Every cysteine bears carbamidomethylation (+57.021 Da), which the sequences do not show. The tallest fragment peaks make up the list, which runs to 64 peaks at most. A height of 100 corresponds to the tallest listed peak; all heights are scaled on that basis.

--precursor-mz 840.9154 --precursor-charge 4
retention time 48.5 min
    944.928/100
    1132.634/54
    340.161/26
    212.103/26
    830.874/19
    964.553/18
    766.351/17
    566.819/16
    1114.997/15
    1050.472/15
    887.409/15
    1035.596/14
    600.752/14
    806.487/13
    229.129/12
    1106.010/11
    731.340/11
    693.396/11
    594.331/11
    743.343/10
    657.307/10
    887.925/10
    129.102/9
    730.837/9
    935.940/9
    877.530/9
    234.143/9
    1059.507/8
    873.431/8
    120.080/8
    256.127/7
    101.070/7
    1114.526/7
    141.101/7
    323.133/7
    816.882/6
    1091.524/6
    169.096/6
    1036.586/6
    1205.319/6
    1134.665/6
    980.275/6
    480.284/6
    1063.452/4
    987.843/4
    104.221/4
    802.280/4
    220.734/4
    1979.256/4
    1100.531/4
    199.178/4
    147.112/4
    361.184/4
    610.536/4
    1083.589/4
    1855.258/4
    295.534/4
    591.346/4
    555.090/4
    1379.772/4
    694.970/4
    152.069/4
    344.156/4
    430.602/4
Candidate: KQGSTTDNACHLFAELDPNQPASAIVNFVSK isolated at M+1 (confidence 85%)
PTMs: only the fixed ones; Calculated monoisotopic mass: 3358.6252 Da; Measured neutral mass: 3359.632 Da (M+1 peak); Stretches of unproven order: K1-C10, P18-N19, F28-V29
Explained peaks:
147.112,y1
234.143,y2
480.284,y4
594.331,y5
693.396,y6
806.487,y7
877.530,y8
964.553,y9
1035.596,y10
1132.634,y11
566.819,y11++
1063.452,b10
600.752,b11++
657.307,b12++
730.837,b13++
766.351,b14++
830.874,b15++
887.409,b16++
944.928,b17++
1050.472,b19++
1114.526,b20++
743.343,b20+++
129.102,y1-H2O
120.080,b2-H2O++
935.940,b17-H2O++
1106.010,b20-NH3++
141.101,PA-CO internal
169.096,PA internal
212.103,PN internal
340.161,PNQ internal
101.070,imm Q
731.340,b13++ 13C

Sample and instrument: Organism: Homo sapiens. Enzymatic digestion was performed using trypsin. Fragmentation technique: HCD.